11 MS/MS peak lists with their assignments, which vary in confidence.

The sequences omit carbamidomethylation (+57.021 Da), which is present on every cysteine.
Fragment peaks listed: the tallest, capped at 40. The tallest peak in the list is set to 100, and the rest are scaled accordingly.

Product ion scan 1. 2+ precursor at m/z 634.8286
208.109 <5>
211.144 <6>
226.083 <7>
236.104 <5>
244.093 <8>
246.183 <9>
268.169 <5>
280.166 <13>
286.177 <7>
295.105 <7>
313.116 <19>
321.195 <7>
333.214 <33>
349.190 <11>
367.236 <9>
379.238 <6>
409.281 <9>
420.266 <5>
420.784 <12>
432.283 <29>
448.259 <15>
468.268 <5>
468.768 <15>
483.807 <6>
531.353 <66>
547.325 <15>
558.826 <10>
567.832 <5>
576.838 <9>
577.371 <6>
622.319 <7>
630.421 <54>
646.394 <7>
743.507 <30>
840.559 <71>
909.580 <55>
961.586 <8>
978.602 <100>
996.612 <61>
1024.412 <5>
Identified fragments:
246.18: y2 +VK
333.21: y3 +S
432.28: y4 +V
531.35: y5 +V
630.42: y6 +V
743.51: y7 +L
840.56: y8 +P
420.78: y8++
909.58: y9-H3PO4
996.61: y10-H3PO4
244.09: b3-H2O
211.14: int. PL
268.17: int. VVS-H2O
286.18: int. VVS
409.28: int. PLVV
Proposed peptide: SSSS[Phospho]PLVVVSVK
Confidence in the match: 75%
Not ruled out: SSS[Phospho]SPLVVVSVK [15%]; SS[Phospho]SSPLVVVSVK [5%]
Localization is not certain.
Protein: RAD51-associated protein 1 (RAD51AP1, Q96B01)

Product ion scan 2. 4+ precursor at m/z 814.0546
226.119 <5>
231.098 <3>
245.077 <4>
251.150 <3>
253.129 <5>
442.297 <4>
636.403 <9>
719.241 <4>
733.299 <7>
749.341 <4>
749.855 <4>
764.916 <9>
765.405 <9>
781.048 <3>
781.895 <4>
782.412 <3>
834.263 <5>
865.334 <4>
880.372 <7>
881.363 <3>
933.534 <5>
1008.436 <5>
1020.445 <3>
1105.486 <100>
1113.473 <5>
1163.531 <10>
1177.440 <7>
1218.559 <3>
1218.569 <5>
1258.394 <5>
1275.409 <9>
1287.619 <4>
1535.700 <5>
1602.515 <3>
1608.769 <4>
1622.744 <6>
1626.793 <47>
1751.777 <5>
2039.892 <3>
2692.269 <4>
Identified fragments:
733.30: y6
880.37: y7 +F
1008.44: y8 +Q
1105.49: y9 +P
1218.57: y10 +I
1535.70: y13 +STE
1622.74: y14 +S
1751.78: y15 +E
251.15: b2 +HL
719.24: b6
834.26: b7 +D
865.33: b8-H3PO4
1275.41: b11-H3PO4
226.12: int. PQ
231.10: int. TE
245.08: int. ED
Proposed peptide: HLGS[Phospho]EDDET[Phospho]NDEESSTEIPQFSSCSHR
Confidence in the match: 90%
Not ruled out: HLGS[Phospho]EDDETNDEES[Phospho]STEIPQFSSCSHR [5%]
Localization is not certain.
Modified residues: phosphorylation on S4 and phosphorylation on T9
Precursor error: +0.9 ppm
Cleavages seen: 11 of 26
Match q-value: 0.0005
Protein: Microtubule-associated serine/threonine-protein kinase 3 (MAST3, O60307)

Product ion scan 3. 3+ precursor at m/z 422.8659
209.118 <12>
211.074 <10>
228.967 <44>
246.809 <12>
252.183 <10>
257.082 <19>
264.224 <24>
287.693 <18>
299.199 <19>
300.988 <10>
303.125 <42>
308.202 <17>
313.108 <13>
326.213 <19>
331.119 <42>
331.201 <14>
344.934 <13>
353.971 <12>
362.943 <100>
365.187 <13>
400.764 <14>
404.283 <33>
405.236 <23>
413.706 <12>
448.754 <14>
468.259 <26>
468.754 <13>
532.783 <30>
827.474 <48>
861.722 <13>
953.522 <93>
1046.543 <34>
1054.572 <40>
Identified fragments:
331.20: y3 +PSK
308.20: y5++ +RK
827.47: y7 +PD
299.20: y5-H2O++
405.24: y7-H2O++
448.75: y8-H3PO4++
953.52: y9-H3PO4
1054.57: y10-H3PO4
Proposed peptide: NTGS[Phospho]PDRKPSK
Confidence in the match: 95%
Modified residues: phosphorylation on S4
Precursor error: -0.5 ppm
Cleavages seen: 3 of 10
Protein: Tyrosine-protein kinase BAZ1B (BAZ1B, Q9UIG0)

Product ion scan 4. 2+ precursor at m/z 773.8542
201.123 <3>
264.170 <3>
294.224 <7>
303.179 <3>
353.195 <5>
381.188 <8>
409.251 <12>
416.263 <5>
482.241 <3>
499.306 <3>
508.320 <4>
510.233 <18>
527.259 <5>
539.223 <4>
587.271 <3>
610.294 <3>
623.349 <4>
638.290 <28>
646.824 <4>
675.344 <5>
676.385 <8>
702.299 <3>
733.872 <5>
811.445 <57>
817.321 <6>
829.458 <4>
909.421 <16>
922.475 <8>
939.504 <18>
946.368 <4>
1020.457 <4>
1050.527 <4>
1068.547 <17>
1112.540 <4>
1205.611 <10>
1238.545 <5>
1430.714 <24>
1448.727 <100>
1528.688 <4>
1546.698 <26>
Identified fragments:
303.18: y2 +QR
416.26: y3 +L
909.42: y8
381.19: b4
510.23: b5 +E
638.29: b6 +Q
811.45: y8-H3PO4
939.50: y9-H3PO4
1020.46: y9-NH3
1068.55: y10-H3PO4
1205.61: y11-H3PO4
646.82: y12-H3PO4++
353.20: a4
610.29: a6
1546.70: precursor
Proposed peptide: VGSHEQPSGAT[Phospho]LQR
Confidence in the match: 75%
Not ruled out: VGSHEQPS[Phospho]GATLQR [25%]
Localization is not certain.
Protein: Protein MTSS 2 (MTSS2, Q765P7)

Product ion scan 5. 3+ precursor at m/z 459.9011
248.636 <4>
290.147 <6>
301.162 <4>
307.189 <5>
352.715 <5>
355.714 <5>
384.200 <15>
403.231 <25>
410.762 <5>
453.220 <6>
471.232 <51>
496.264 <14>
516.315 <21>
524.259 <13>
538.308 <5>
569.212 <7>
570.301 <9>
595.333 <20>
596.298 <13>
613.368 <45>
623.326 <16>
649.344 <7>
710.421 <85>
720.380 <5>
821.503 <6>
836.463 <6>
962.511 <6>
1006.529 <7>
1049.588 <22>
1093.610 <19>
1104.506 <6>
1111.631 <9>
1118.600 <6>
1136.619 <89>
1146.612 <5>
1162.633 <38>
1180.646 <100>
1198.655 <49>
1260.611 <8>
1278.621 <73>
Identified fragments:
290.15: y2 +DR
403.23: y3 +L
516.32: y4 +L
613.37: y5 +P
307.19: y5++
710.42: y6 +P
355.71: y6++
596.30: y10++
1278.62: y11 +S
1093.61: y10-H3PO4
1180.65: y11-H3PO4
1260.61: y11-H2O
570.30: b6-H3PO4
301.16: int. SGR
Proposed peptide: VSGRTS[Phospho]PPLLDR
Confidence in the match: 85%
Not ruled out: VSGRT[Phospho]SPPLLDR [15%]
Localization is not certain.
Modified residues: phosphorylation on S6
Precursor error: +0.1 ppm
Cleavages seen: 7 of 11
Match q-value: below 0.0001
Protein: Serine/arginine repetitive matrix protein 2 (SRRM2, Q9UQ35)

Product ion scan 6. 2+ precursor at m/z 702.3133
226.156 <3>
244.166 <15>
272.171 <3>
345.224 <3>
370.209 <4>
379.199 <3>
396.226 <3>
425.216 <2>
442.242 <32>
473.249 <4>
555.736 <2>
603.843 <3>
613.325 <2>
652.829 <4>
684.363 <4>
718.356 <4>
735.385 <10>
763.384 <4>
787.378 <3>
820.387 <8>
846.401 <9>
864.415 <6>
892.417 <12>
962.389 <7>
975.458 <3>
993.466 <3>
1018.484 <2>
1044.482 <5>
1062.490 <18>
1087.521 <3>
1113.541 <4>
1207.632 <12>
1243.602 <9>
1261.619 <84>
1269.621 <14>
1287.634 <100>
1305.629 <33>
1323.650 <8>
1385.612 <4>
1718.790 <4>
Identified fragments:
244.17: y2 +PK
379.20: b3 +SYK
763.38: b8
864.42: b9 +T
993.47: b10 +E
226.16: y2-H2O
846.40: b9-H2O
975.46: b10-H2O
1062.49: b11-H3PO4
735.39: a8
Proposed peptide: SYKQAGGATES[Phospho]PK
Confidence in the match: 90%
Modified residues: phosphorylation on S11
Precursor error: -0.7 ppm
Cleavages seen: 5 of 12
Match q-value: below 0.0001
Protein: Protocadherin-9 (PCDH9, Q9HC56)

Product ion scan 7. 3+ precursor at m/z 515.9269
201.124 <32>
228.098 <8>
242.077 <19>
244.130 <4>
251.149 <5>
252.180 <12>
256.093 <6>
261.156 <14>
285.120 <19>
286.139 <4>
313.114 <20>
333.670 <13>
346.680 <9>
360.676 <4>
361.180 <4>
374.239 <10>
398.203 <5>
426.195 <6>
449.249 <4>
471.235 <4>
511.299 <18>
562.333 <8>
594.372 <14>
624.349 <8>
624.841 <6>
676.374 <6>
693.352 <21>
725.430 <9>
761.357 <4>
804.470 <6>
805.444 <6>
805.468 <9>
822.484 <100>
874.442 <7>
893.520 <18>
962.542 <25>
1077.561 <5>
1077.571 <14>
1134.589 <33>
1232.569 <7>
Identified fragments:
261.16: y2 +NK
374.24: y3 +L
511.30: y4 +H
725.43: y6 +TL
822.48: y7 +P
893.52: y8 +A
1232.57: y11 +GDS[Phospho]
201.12: b2 +SL
244.13: y2-NH3
804.47: y7-H2O
962.54: y9-H3PO4
1077.57: y10-H3PO4
1134.59: y11-H3PO4
251.15: int. LH
286.14: int. LGD
449.25: int. PTLH
562.33: int. PTLHL
676.37: int. PTLHLN
Proposed peptide: SLLGDS[Phospho]APTLHLNK
Confidence in the match: 99%
Modified residues: phosphorylation on S6
Precursor error: -0.7 ppm
Cleavages seen: 8 of 13
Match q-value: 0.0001
Protein: Arf-GAP domain and FG repeat-containing protein 1 (AGFG1, P52594)

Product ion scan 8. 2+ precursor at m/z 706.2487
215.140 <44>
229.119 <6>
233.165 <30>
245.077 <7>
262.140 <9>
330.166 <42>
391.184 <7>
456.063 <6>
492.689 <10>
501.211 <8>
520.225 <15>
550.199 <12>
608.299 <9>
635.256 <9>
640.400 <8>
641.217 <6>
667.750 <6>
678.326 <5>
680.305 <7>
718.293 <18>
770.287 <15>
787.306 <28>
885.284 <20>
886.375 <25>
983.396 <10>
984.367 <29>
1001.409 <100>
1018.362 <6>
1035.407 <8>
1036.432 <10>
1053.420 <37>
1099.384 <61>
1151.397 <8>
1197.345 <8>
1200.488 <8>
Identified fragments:
262.14: y2 +DK
391.18: y3 +E
520.23: y4 +E
635.26: y5 +D
1197.35: y9
215.14: b2 +TL
330.17: b3 +D
718.29: y6-H3PO4
885.28: y7-H3PO4
984.37: y8-H3PO4
492.69: y8-H3PO4++
1099.38: y9-H3PO4
550.20: y9-H3PO4++
229.12: int. LD
245.08: int. DE
Proposed peptide: TLDVS[Phospho]T[Phospho]DEEDK
Confidence in the match: 99%
Modified residues: phosphorylation on S5 and phosphorylation on T6
Precursor error: -0.9 ppm
Cleavages seen: 6 of 10
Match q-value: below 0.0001
Protein: Intron Large complex component GCFC2 (GCFC2, P16383)

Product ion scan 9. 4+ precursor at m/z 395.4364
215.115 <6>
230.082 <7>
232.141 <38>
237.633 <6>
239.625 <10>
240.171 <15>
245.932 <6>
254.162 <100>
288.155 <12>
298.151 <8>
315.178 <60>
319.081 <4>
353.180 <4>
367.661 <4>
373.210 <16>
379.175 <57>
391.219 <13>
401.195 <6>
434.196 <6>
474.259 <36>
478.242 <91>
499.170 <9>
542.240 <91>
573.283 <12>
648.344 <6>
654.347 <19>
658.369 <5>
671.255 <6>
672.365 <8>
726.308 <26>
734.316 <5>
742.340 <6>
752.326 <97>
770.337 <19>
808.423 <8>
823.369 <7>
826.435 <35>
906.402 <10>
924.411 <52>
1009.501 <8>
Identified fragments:
542.24: y4
823.37: b8
924.41: b9 +T
906.40: b9-H2O
Proposed peptide: TAYSGVPM[Oxidation]TILSS[Phospho]R
Confidence in the match: 45%
Not ruled out: TAYSGVPM[Oxidation]TILS[Phospho]SR [10%]; other [45%]
Localization is not certain.

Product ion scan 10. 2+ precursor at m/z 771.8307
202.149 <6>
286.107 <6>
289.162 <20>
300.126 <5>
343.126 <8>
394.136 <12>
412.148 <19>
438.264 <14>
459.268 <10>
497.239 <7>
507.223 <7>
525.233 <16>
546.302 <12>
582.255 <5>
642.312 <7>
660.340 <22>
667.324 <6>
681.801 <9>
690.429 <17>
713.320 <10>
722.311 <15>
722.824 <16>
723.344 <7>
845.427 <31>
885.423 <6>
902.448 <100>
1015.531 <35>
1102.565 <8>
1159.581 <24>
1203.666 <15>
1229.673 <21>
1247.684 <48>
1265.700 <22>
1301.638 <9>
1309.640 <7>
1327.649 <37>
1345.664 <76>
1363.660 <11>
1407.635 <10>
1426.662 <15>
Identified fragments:
289.16: y3 +GGR
459.27: y5 +GI
546.30: y6 +S
660.34: y7 +N
845.43: y9 +GQ
902.45: y10 +G
1015.53: y11 +L
1102.57: y12 +S
1159.58: y13 +G
885.42: y10-NH3
286.11: b3-H3PO4
343.13: b4-H3PO4
Proposed peptide: S[Phospho]SEGSLGGQNSGIGGR
Confidence in the match: 65%
Not ruled out: SS[Phospho]EGSLGGQNSGIGGR [35%]
Localization is not certain.
Protein: LIM domain-containing protein 1 (LIMD1, Q9UGP4)

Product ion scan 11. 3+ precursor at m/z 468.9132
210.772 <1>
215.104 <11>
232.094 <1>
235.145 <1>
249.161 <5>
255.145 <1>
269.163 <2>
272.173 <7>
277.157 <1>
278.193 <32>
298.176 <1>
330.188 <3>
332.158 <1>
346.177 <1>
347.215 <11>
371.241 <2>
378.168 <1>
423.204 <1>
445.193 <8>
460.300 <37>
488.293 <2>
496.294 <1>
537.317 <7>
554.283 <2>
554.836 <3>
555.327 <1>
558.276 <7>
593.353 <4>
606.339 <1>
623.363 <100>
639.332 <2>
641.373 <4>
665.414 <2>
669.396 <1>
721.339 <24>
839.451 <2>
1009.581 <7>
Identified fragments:
272.17: y2 +PR
371.24: y3 +V
554.28: y10++
298.18: b3 +TPV
255.15: y2-NH3
537.32: y5-H3PO4
269.16: y5-H3PO4++
665.41: y6-H3PO4
1009.58: y10-H3PO4
554.84: y11-H3PO4++
839.45: b9-H3PO4
558.28: b11-H2O++
Proposed peptide: TPVSGSLKS[Phospho]PVPR
Confidence in the match: 55%
Not ruled out: TPVS[Phospho]GSLKSPVPR [20%]; TPVSGS[Phospho]LKSPVPR [10%]
Localization is not certain.
Protein: THO complex subunit 2 (THOC2, Q8NI27)

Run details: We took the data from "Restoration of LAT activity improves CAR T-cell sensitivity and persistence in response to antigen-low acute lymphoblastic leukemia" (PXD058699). The biological material was derived from Homo sapiens. The proteins were cleaved with trypsin. Spectra from Q Exactive HF-X. Fragment peaks have been charge-reduced to 1+ wherever their charge could be determined.